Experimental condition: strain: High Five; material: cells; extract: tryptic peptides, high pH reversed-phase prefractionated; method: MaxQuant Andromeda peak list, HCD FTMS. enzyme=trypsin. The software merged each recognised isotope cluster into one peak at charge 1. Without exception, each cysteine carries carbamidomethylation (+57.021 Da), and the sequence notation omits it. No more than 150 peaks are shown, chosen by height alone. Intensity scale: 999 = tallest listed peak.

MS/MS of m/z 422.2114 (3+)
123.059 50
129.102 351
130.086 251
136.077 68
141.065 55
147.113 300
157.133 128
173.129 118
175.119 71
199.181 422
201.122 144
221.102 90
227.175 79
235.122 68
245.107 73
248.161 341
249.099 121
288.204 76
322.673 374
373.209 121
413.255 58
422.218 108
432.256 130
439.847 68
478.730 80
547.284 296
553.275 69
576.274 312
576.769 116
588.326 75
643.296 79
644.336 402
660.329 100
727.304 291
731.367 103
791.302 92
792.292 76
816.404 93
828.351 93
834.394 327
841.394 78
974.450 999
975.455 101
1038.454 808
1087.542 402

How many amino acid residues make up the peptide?
Length: 11 residues.

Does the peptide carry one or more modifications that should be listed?
Yes. To report: oxidation on M4.

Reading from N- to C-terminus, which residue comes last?
K, lysine.

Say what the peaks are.
y1-H2O	129.10
y1-NH3	130.09
y1	147.11
a2	199.18
b2	227.18
y2	248.16
y10^2	576.27
y7	834.39
y9-CH4SO	974.45
y9-CH4SO 13C	975.46
y9	1038.45
y10-CH4SO	1087.54

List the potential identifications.
LLGM(ox)GERDETK (99%)

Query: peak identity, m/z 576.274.
The peak at m/z 576.274 is assigned to y10^2, which represents the last 10 residues (LGMGERDETK), charge 2+.

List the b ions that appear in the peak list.
b2.

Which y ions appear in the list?
y1, y2, y7, y9 and y10.

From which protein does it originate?
Malonate--CoA ligase ACSF3, mitochondrial (LOC118277378, A0A9R0DG07, Spodoptera frugiperda), residues 299 to 309 (other genes whose proteins hold it: 2).